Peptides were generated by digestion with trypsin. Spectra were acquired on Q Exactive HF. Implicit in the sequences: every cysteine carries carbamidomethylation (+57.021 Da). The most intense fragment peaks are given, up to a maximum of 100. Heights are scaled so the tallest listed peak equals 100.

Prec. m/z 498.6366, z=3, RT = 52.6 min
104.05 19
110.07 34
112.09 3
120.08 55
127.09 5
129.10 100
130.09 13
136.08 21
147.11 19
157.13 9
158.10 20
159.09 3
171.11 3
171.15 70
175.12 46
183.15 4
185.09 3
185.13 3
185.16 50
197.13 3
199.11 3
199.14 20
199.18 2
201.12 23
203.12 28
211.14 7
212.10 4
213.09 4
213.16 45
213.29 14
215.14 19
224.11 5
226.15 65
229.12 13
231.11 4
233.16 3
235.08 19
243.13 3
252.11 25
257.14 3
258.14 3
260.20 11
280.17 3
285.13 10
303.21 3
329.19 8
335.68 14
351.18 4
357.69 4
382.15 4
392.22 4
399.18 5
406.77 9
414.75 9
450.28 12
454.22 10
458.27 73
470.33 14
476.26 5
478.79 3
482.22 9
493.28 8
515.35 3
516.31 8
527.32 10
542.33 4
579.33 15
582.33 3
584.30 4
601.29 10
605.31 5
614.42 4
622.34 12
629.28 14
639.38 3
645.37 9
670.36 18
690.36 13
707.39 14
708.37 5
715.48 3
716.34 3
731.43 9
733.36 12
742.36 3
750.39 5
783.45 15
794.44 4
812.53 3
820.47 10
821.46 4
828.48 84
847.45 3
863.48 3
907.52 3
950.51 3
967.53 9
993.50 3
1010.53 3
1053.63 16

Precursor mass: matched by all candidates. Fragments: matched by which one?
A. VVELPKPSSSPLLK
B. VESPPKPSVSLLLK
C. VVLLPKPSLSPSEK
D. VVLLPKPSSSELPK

A, that is, VVELPKPSSSPLLK.

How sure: confident, 99%
Peak assignments: y1-H2O (129.10), y1-NH3 (130.09), y1 (147.11), a2 (171.15), b2 (199.14), y2 (260.20), y8++ (414.75), y4 (470.33), y9++ (478.79), y10++ (527.32), PKPSSS internal (584.30), y12-H2O++ (639.38), y7 (731.43), y8 (828.48), y10 (1053.63)